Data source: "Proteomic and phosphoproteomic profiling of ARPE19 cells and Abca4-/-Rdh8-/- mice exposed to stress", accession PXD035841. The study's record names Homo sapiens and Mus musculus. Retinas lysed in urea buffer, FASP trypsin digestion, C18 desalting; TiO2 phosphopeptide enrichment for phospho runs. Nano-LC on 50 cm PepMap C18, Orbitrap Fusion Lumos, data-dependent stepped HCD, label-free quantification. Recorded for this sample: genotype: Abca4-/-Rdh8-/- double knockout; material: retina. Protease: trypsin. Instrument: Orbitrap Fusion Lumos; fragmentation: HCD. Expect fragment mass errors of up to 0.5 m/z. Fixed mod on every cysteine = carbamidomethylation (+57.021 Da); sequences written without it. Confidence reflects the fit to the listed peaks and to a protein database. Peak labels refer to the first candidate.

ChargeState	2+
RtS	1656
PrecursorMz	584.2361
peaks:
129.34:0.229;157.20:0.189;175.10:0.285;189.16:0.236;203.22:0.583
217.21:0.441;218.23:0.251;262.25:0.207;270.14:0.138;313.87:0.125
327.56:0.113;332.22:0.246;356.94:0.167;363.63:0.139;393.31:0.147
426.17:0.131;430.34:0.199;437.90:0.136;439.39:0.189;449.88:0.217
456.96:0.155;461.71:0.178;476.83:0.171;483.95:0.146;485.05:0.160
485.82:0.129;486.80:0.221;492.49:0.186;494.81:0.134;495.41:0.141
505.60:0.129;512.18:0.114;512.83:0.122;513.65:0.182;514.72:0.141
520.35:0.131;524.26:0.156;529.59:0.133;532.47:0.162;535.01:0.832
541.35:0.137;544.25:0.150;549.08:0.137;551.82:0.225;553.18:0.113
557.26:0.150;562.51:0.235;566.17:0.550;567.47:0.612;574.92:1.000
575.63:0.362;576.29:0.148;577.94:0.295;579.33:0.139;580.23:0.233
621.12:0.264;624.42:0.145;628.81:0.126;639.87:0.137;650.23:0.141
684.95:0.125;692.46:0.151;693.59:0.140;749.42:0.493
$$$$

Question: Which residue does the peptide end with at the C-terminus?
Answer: Residue: lysine (K).

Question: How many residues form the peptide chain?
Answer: The peptide is 11 residues long.

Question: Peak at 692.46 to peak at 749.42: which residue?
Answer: For a gap of 56.96, the match is glycine (G), with residue mass 57.02.

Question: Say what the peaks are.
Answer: 574.92: p-H2O(2+), 203.22: b2, 749.42: y7, 175.10: a2, 332.22: b3, 262.25: y2, 692.46: y6

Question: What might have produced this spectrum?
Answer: SDESGAEETDK (firm)

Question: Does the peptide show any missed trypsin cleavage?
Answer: None were missed.

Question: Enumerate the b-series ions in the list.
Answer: b2 and b3.